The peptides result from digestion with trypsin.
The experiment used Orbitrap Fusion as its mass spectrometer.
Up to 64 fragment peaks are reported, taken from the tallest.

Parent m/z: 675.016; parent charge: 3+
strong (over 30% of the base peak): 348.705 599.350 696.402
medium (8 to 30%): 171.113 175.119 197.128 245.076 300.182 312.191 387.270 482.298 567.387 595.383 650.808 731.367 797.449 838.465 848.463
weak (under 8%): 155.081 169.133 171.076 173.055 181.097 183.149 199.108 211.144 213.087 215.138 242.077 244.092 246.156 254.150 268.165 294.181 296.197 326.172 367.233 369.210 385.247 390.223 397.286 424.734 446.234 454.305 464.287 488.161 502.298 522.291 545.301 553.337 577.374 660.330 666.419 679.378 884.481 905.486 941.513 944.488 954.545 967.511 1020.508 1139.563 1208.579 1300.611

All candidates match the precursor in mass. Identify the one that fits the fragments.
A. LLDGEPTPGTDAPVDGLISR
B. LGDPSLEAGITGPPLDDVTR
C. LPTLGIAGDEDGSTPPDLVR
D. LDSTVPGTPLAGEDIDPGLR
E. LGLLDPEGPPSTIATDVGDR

(C)
Per candidate, the matched b and y ions number 1 for A, 2 for B, 20 for C, 1 for D and 4 for E.

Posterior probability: 0.99
Fragment matches:
mz,ion
175.12,y1
387.27,y3
502.30,y4
599.35,y5
300.18,y5++
696.40,y6
348.71,y6++
797.45,y7
884.48,y8
941.51,y9
1300.61,y12
650.81,y12++
211.14,b2
312.19,b3
482.30,b5
595.38,b6
666.42,b7
838.47,b9
967.51,b10
1139.56,b12
679.38,y6-NH3
390.22,y7-H2O++
294.18,b3-H2O
464.29,b5-H2O
577.37,b6-H2O
1208.58,b13-H2O
183.15,a2
454.31,a5
567.39,a6
171.11,int. LG
173.06,int. GD
181.10,int. PT-H2O
197.13,int. TL-H2O
199.11,int. PT
213.09,int. PD
215.14,int. TL
244.09,int. AGD
245.08,int. DE
326.17,int. PDL
369.21,int. PTLG
385.25,int. TLGI
522.29,int. PPDLV
553.34,int. PTLGIA